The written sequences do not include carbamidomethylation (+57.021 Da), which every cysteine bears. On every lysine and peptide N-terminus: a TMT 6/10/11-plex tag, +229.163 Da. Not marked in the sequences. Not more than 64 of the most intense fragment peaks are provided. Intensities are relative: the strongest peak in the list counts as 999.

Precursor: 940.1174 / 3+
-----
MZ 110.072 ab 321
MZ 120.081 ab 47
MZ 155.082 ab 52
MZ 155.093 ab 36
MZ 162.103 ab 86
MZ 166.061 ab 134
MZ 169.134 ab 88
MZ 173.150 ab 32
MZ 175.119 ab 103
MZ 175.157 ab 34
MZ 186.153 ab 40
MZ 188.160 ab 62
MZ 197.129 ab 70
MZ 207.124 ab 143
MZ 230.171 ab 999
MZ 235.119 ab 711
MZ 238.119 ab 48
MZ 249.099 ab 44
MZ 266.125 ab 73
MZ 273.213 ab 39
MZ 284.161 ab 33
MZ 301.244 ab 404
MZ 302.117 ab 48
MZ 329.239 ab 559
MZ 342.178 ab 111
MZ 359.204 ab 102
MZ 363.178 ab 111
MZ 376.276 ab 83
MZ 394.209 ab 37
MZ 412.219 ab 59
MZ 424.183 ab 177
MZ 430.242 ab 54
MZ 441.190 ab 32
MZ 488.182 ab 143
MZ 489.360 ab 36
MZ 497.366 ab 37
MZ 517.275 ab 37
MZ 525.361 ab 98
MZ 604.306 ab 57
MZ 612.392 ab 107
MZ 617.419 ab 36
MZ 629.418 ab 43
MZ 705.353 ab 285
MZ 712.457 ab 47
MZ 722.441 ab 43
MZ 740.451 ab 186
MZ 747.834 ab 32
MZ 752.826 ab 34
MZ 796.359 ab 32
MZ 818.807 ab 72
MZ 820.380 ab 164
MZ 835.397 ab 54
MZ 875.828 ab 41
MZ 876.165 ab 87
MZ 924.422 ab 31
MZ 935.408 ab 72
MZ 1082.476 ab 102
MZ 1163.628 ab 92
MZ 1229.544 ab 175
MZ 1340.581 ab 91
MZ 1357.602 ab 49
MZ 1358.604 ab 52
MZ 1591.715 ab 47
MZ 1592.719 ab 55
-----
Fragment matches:
m/z 110.072: immonium H
m/z 120.081: immonium F
m/z 155.082: int. PG
m/z 169.134: int. PV-CO
m/z 175.119: y1
m/z 197.129: int. PV
m/z 207.124: int. PH-CO
m/z 230.171: whole tag
m/z 235.119: int. PH
m/z 266.125: int. HQ
m/z 284.161: int. PVS
m/z 301.244: a1
m/z 302.117: int. PGM(ox)
m/z 329.239: b1
m/z 342.178: y3-NH3
m/z 359.204: y3
m/z 363.178: int. PHQ
m/z 412.219: int. PVSQ
m/z 430.242: y4
m/z 488.182: int. PGM(ox)AD
m/z 497.366: a3
m/z 517.275: y5
m/z 525.361: b3
m/z 604.306: y6
m/z 612.392: b4
m/z 705.353: y7
m/z 712.457: a5
m/z 722.441: b5-H2O
m/z 740.451: b5
m/z 747.834: y13 2+
m/z 796.359: y14 2+
m/z 820.380: y8
m/z 935.408: y9
m/z 1082.476: y10
m/z 1163.628: b10-CH4SO
m/z 1229.544: y11
m/z 1340.581: y12-NH3
m/z 1357.602: y12
m/z 1358.604: y12 isotope
m/z 1591.715: y14
m/z 1592.719: y14 isotope
Leading candidate: VPVSQPGM(ox)ADPHQFFDDTSSAPSR
How sure: 99%
Competing matches: -
Mods: oxidation on M8 | Chemical formula: C119[13C]4H185N32[15N]O41S | Precursor error: +2.6 ppm | Matched intensity: 82% | Neutral mass: 2817.330 Da | Residues the ladder does not order: P2-V3, P6-D10, P22-S23

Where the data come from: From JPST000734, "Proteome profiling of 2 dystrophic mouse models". Organism of origin: Mus musculus. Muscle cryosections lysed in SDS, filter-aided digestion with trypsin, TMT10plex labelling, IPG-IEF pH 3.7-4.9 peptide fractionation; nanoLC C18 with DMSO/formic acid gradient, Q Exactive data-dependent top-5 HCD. Sample conditions: strain: C57BL/6 background; material: tibialis anterior muscle; health: mixed: healthy and Duchenne muscular dystrophy models; multiplexed genotypes: wild type, mdx, mdx52 (3 mice each); fraction: IEF fraction 33. Digestion of the proteins employed trypsin. Instrument = Q Exactive; fragmentation = HCD.